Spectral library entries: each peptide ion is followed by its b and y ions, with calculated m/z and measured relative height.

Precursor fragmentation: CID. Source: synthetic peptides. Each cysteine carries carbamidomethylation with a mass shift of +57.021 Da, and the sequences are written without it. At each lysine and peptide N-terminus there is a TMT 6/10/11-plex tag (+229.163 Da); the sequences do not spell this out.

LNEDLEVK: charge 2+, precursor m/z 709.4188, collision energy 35
343.254 28 b_1
359.239 9 y_4²⁺
376.276 56 y_1
457.297 19 b_2
475.344 84 y_2
481.274 35 y_6²⁺
538.295 5 y_7²⁺
586.340 56 b_3
604.387 37 y_3
717.471 100 y_4
814.451 33 b_5
832.498 40 y_5
943.493 77 b_6
961.540 19 y_6
1042.562 47 b_7
1075.583 56 y_7

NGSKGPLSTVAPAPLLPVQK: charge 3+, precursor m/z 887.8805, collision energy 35
344.213 1 b_1
350.731 2 y_4²⁺
376.276 7 y_1
407.273 1 y_5²⁺
451.777 1 b_5²⁺
504.334 4 y_2
512.342 7 y_7²⁺
556.845 5 b_7²⁺
596.387 5 y_9²⁺
600.361 6 b_8²⁺
603.403 2 y_3
631.905 3 y_10²⁺
650.885 18 b_9²⁺
700.456 100 y_4
731.963 2 y_12²⁺
735.938 83 b_11²⁺
775.479 3 y_13²⁺
784.464 8 b_12²⁺
813.540 8 y_5
819.983 50 b_13²⁺
832.021 3 y_14²⁺
845.525 7 b_4
868.509 3 b_14²⁺
902.546 2 b_5
909.059 1 y_16²⁺
925.051 16 b_15²⁺
926.624 6 y_6
981.593 17 b_16²⁺
1023.676 26 y_7
1030.119 1 b_17²⁺
1079.654 2 b_18²⁺
1087.688 2 y_17²⁺
1094.714 5 y_8
1112.683 1 b_7
1143.683 5 b_19²⁺
1159.714 4 y_19²⁺
1191.766 43 y_9
1199.715 2 b_8
1262.803 12 y_10
1361.872 2 y_11
1399.831 4 b_10
1470.868 11 b_11
1638.958 2 b_13

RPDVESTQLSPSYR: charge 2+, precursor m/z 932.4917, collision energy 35
338.182 2 y_2
386.271 16 b_1
483.324 3 b_2
522.267 8 y_4
571.804 7 b_8²⁺
584.286 2 y_10²⁺
598.351 66 b_3
609.299 4 y_5
628.346 2 b_9²⁺
633.820 1 y_11²⁺
671.862 5 b_10²⁺
691.333 6 y_12²⁺
697.419 3 b_4
720.388 5 b_11²⁺
722.383 2 y_6
739.860 1 y_13²⁺
763.904 6 b_12²⁺
826.462 23 b_5
845.436 11 b_13²⁺
850.442 7 y_7
913.494 8 b_6
951.489 2 y_8
1014.542 2 b_7
1038.521 33 y_9
1142.600 3 b_8
1167.564 10 y_10
1255.684 6 b_9
1266.632 100 y_11
1342.716 12 b_10
1381.659 1 y_12
1439.769 1 b_11
1478.712 66 y_13
1689.865 17 b_13

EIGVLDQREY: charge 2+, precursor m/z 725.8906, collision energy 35
359.213 10 b_1
461.735 1 y_7²⁺
467.225 1 y_3
472.297 5 b_2
529.318 5 b_3
570.832 72 b_8²⁺
595.283 89 y_4
628.387 10 b_4
635.354 22 b_9²⁺
710.310 4 y_5
741.471 6 b_5
823.394 3 y_6
856.498 100 b_6
979.484 8 y_8
984.556 3 b_7
1092.568 6 y_9

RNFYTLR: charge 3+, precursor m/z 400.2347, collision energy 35
175.119 37 y_1
193.639 22 b_1²⁺
250.661 24 b_2²⁺
276.661 12 y_4²⁺
288.203 15 y_2
324.195 10 b_3²⁺
350.195 24 y_5²⁺
386.271 54 b_1
389.251 100 y_3
405.727 10 b_4²⁺
456.250 85 b_5²⁺
500.314 7 b_2
512.792 44 b_6²⁺
552.314 39 y_4
699.382 15 y_5
813.425 5 y_6
911.494 5 b_5

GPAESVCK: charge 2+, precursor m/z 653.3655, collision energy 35
287.192 34 b_1
361.707 2 y_4²⁺
376.276 51 y_1
384.244 4 b_2
426.228 5 y_5²⁺
455.282 19 b_3
461.747 1 y_6²⁺
510.273 8 y_7²⁺
536.306 67 y_2
584.324 81 b_4
635.375 44 y_3
671.356 29 b_5
722.407 100 y_4
770.425 27 b_6
851.449 18 y_5
922.487 6 y_6
930.455 22 b_7
1019.539 51 y_7

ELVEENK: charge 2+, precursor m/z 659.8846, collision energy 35
359.213 81 b_1
374.706 52 y_4²⁺
376.276 55 y_1
424.240 3 y_5²⁺
472.297 90 b_2
480.782 15 y_6²⁺
490.319 77 y_2
571.365 89 b_3
619.361 81 y_3
700.408 71 b_4
748.404 100 y_4
829.450 56 b_5
847.472 79 y_5
943.493 27 b_6
960.556 94 y_6

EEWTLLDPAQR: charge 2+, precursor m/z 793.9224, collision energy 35
359.213 2 b_1
471.267 98 y_4
488.255 5 b_2
586.294 1 y_5
674.335 5 b_3
699.378 1 y_6
775.382 10 b_4
888.466 6 b_5
913.510 2 y_8
1001.551 6 b_6
1099.589 4 y_9
1116.578 100 b_7